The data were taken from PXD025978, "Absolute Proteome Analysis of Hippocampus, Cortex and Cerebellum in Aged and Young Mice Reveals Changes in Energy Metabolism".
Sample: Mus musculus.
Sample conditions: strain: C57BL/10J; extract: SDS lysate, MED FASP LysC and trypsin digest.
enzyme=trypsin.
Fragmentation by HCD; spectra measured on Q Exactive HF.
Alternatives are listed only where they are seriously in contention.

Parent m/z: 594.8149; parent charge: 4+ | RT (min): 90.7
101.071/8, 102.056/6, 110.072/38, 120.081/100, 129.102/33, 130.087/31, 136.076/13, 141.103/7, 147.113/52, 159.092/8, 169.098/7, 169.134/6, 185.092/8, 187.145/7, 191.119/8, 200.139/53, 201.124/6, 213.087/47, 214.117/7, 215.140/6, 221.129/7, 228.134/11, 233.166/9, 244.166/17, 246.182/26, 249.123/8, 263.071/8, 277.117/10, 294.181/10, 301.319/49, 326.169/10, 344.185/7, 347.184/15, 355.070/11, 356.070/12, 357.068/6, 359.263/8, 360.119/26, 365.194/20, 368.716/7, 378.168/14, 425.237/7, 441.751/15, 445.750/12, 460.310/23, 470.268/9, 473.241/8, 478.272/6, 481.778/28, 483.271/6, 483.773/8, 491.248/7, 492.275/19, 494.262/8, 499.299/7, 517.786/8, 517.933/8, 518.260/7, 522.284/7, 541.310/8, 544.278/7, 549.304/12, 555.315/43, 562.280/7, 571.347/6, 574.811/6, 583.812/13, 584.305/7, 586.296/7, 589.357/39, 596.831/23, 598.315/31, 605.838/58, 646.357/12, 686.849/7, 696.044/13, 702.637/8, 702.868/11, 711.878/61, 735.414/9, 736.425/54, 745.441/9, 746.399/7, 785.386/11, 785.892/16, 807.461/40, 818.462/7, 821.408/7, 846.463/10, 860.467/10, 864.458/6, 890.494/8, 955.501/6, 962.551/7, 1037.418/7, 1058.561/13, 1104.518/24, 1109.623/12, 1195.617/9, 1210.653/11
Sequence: NIHGIRTGLFTPDM(+15.99)AFETIVK
Conf.: 0.99
Mods: oxidation on M14
Theoretical neutral mass: 2375.2308 Da
Mass error: -0.1 ppm
Matched intensity: 59%
Organism: Mus musculus
Peak assignments:
ion	m/z
imm. E	102.06
imm. H	110.07
imm. F	120.08
y1-H2O+	129.10
y1-NH3+	130.09
y1+	147.11
int(PD-CO)	185.09
int(TI-CO)	187.15
a2+	200.14
int(PD)	213.09
int(TI)	215.14
int(FT-CO)	221.13
b2+	228.13
y2+	246.18
int(FT)	249.12
int(DM(+15.99))	263.07
int(FE)	277.12
b3-H2O+	347.18
y3+	359.26
b3+	365.19
y6++	368.72
int(FET)	378.17
b8++	425.24
y4+	460.31
b9++	481.78
int(FETI)	491.25
b10++	555.32
y5-H2O+	571.35
y5+	589.36
b11-H2O++	596.83
b11++	605.84
b13-H2O++	702.87
b13++	711.88
y6+	736.43
y7+	807.46
y8-CH4SO+	890.49
b9+	962.55
b10+	1109.62